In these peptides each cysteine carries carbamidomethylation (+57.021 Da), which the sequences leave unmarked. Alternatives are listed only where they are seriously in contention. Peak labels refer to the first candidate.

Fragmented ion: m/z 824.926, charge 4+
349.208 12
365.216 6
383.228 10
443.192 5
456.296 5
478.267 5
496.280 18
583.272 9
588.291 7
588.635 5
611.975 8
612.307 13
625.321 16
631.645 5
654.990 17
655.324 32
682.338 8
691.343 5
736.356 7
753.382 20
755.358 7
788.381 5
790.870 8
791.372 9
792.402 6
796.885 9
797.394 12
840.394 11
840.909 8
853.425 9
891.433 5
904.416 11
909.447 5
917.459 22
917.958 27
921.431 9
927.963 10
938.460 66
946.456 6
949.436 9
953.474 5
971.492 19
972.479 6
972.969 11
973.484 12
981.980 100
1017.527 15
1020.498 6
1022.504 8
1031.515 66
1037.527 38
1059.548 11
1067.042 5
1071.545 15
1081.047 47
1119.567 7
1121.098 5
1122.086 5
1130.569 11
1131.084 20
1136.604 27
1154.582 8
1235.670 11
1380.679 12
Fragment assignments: y3 (349.208), b4-H2O (365.216), b4 (383.228), internal NAQE (443.192), y4-H2O (478.267), y4 (496.280), internal PDIQE (583.272), b16^3 (611.975), b16^3 isotope (612.307), y5 (625.321), b17^3 (654.990), b17^3 isotope (655.324), b12-NH3^2 (682.338), y6-NH3 (736.356), y6 (753.382), b14-NH3^2 (788.381), b14^2 (796.885), b14^2 isotope (797.394), b15^2 (853.425), b16^2 (917.459), b16^2 isotope (917.958), y8-NH3 (921.431), y8 (938.460), b17-H2O^2 (972.969), b17^2 (981.980), y9-NH3 (1020.498), b18-H2O^2 (1022.504), b18^2 (1031.515), y9 (1037.527), b9 (1059.548), b19^2 (1081.047), y20^2 (1119.567), b20-NH3^2 (1122.086), b20^2 (1130.569), y10 (1136.604), y11 (1235.670), b12 (1380.679)
Candidate: APLTPHWQQPSHPDIQEVVVVNAQEFTTK [0.99]
Mods: none
Monoisotopic mass: 3295.6626 Da
Matched intensity: 76%
Cleavages seen: 15 of 28
Protein match: Post-SET domain-containing protein (FUG_LOCUS296741, A0A2H3H1V7)
Protein positions: 2-30
Precursor neutral mass: 3295.675 Da

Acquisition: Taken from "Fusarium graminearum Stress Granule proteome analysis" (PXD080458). The sample is from Fusarium graminearum. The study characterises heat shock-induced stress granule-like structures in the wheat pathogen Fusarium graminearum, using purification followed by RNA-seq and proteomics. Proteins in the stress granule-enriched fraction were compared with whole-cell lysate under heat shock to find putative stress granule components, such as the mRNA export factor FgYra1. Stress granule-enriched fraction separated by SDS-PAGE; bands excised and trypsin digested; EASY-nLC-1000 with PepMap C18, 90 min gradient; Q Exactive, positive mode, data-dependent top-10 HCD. Recorded for this sample: extract: stress granule-enriched fraction. The proteins had been digested by trypsin. MS instrument: Q Exactive.